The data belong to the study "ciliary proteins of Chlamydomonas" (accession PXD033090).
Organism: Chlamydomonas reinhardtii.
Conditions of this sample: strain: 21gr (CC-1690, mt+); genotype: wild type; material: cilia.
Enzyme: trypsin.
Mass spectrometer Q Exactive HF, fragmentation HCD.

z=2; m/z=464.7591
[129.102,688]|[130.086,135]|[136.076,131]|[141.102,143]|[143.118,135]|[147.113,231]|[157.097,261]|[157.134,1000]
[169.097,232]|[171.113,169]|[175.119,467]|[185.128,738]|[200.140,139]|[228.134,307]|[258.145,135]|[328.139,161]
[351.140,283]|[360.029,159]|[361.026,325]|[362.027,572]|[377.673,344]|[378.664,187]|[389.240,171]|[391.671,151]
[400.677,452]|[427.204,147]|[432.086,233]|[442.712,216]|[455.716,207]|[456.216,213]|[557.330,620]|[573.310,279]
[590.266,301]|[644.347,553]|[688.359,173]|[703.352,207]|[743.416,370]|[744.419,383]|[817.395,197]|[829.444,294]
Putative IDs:
#1 VGTNPALEK (99%)
Modified residues: none
Calculated mass: 927.5025 Da
Bond coverage: 6 of 8
Observed mass: 927.504 Da
Peaks accounted for: 147.113 (y1), 389.240 (y3), 557.330 (y5), 829.444 (y8), 157.097 (b2), 258.145 (b3), 130.086 (y1-NH3), 129.102 (a2)